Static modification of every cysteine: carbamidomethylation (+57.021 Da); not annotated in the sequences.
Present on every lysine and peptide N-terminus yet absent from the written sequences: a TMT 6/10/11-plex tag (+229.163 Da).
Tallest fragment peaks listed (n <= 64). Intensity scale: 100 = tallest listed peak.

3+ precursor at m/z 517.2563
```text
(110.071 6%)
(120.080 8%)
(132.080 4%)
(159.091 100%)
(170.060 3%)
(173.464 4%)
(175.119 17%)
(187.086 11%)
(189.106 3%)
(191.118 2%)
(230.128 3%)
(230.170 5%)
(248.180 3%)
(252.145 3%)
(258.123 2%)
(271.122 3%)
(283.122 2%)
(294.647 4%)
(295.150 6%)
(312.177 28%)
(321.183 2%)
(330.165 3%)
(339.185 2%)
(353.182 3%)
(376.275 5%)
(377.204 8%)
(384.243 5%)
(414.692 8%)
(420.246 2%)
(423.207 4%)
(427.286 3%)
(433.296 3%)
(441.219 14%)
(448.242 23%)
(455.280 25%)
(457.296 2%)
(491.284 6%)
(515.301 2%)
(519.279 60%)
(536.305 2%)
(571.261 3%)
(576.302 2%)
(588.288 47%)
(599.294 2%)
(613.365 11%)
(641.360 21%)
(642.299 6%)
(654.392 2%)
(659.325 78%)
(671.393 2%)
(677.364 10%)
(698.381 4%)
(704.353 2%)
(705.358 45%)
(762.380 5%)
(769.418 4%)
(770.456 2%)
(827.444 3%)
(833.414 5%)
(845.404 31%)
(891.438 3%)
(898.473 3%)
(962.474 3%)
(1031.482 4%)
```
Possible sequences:
1. M[Oxidation]AAWWAFEHR 99%
PTMs: oxidation on M1
Elemental formula: C70[13C]4H101N18[15N]O16S
Monoisotopic mass: 1548.7499 Da
Precursor error: -1.8 ppm
Explained intensity: 85%
Bond coverage: 9 of 9
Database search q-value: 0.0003
Source protein: Meiotically up-regulated protein Msb1/Mug8 domain-containing protein (CTHT_0057410, G0SCJ0)
Protein positions: 197-206
Neutral mass: 1548.747 Da
Residues whose order the peaks leave open: none
Peak labels: 110.07 = immonium H | 120.08 = immonium F | 159.09 = immonium W | 175.12 = y_1 | 230.13 = internal AW-CO | 230.17 = intact tag | 258.12 = internal AW | 294.65 = y_4(2+) | 295.15 = y_2-NH3 | 312.18 = y_2 | 330.17 = y_5(2+) | 377.20 = b_1 | 384.24 = b_2-CH4SO | 414.69 = y_6-NH3(2+) | 420.25 = a_2 | 423.21 = y_6(2+) | 441.22 = y_3 | 448.24 = b_2 | 455.28 = b_3-CH4SO | 491.28 = a_3 | 519.28 = b_3 | 571.26 = y_4-NH3 | 588.29 = y_4 | 641.36 = b_4-CH4SO | 642.30 = y_5-NH3 | 659.33 = y_5 | 677.36 = a_4 | 705.36 = b_4 | 827.44 = b_5-CH4SO | 845.40 = y_6 | 891.44 = b_5 | 898.47 = b_6-CH4SO | 962.47 = b_6 | 1031.48 = y_7

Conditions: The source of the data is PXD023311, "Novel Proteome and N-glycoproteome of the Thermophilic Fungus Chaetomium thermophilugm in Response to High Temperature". The sample analysed here came from Thermochaetoides thermophila. Conditions of this sample: strain: CGMCC 3.17990; material: mycelium; medium: CCM medium; time: 3 days growth; temperature: 30, 50 and 55 °C mixed in one TMT set; fraction: 18. Protease: trypsin. Fragmentation: HCD; instrument: Q Exactive Plus.